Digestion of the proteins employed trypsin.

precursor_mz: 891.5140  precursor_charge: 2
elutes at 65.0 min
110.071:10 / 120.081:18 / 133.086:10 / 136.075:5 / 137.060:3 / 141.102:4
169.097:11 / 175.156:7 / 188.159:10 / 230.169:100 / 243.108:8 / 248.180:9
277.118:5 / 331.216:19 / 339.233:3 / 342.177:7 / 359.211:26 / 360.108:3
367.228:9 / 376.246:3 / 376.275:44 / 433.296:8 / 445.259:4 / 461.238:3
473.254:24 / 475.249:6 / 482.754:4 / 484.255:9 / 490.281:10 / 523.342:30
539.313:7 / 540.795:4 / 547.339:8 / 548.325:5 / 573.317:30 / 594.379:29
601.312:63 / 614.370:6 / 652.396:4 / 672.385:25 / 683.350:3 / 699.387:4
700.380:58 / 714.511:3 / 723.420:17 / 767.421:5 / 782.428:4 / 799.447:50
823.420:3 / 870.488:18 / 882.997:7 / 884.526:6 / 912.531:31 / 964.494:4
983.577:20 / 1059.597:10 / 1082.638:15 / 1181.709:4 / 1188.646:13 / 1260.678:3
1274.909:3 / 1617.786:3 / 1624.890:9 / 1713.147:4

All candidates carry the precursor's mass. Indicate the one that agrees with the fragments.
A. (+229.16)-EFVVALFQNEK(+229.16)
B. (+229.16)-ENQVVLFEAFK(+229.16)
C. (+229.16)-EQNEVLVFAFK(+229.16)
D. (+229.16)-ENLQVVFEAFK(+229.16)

Choose B, (+229.16)-ENQVVLFEAFK(+229.16).

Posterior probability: 0.99
Peak identities:
imm(F) 120.081
cleaved tag 230.169
int NQ 243.108
int FE 277.118
a1 331.216
int NQV 342.177
b1 359.211
y1 376.275
a2 445.259
int LFEA 461.238
b2 473.254
y2 523.342
a3 573.317
y3 594.379
b3 601.312
a4 672.385
b4-17 683.350
b4 700.380
y4 723.420
b5-17 782.428
b5 799.447
y5 870.488
parent-17^2 882.997
b6 912.531
y6 983.577
b7 1059.597
y7 1082.638
y8 1181.709
b8 1188.646